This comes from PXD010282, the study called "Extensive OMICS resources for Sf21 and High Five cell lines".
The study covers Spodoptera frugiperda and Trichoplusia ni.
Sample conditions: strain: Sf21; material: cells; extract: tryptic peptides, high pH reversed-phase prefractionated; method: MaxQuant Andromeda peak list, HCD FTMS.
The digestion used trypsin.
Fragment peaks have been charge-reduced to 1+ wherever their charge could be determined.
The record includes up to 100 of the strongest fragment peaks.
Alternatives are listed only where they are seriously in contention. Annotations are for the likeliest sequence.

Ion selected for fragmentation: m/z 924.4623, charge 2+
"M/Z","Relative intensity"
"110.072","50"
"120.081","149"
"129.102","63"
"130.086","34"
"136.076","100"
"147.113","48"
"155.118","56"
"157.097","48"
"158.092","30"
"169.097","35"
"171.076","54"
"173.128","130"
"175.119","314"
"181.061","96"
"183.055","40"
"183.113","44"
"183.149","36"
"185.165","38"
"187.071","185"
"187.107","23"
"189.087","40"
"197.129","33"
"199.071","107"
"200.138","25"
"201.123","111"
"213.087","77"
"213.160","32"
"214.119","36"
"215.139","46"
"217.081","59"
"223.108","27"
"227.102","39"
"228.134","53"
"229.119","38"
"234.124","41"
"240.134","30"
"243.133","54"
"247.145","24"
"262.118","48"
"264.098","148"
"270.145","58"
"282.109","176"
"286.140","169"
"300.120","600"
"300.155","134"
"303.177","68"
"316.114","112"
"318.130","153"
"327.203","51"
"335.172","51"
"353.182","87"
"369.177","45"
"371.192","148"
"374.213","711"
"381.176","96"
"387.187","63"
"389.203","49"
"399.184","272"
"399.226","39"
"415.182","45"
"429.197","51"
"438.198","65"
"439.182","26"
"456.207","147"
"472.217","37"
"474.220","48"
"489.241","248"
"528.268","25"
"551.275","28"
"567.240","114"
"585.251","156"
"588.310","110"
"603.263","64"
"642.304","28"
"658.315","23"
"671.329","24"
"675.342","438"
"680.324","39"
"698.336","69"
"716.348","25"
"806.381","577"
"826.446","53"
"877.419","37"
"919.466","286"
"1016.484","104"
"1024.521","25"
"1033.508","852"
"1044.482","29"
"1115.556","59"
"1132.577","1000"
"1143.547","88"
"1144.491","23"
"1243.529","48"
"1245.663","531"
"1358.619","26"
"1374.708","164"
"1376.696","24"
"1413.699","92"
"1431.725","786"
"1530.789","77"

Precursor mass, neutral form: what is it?
The calculation (m/z − 1.00728) × 2 returns 1846.910 Da.

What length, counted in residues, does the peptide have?
It has 17 residues.

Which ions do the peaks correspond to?
y1 (175.119) | y2 (303.177) | y3 (374.213) | y4 (489.241) | y5 (588.310) | y6 (675.342) | y7 (806.381) | y8 (919.466) | y9 (1033.508) | y10 (1132.577) | y11 (1245.663) | y12 (1374.708) | y13 (1431.725) | y14 (1530.789) | b2 (217.081) | b3 (318.130) | b5 (474.220) | b6 (603.263) | b7 (716.348) | y1-17 (158.092) | y4-17 (472.217) | y6-17 (658.315) | y9-17 (1016.484) | y10-17 (1115.556) | b2-18 (199.071) | b3-18 (300.120) | b4-18 (399.184) | b5-18 (456.207) | b6-18 (585.251) | b7-18 (698.336) | b10-18 (1024.521) | a2 (189.087) | internal VG-28 (129.102) | internal VG (157.097) | internal SV-18 (169.097) | internal TV-28 (173.128) | internal TV-18 (183.113) | internal IV-28 (185.165) | internal GE (187.071) | internal SV (187.107) | internal NL-28 (200.138) | internal TV (201.123) | internal IV (213.160) | internal VN (214.119) | internal EI-28 (215.139) | internal NL (228.134) | internal EI (243.133) | internal VGE (286.140) | internal GEI (300.155) | internal IVN (327.203) | internal TVGE (387.187) | internal VGEI (399.226)

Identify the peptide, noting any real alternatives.
ESTVGEIVNLMSVDAQR - confident, 99%

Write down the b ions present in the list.
b2, b3, b5, b6 and b7.

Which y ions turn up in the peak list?
y1, y2, y3, y4, y5, y6, y7, y8, y9, y10, y11, y12, y13 and y14.

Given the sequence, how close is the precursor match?
Error in ppm: +0.3 (calculated m/z 924.4620).

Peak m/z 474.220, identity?
m/z 474.220: b5, the first 5 residues (ESTVG), charge 1+.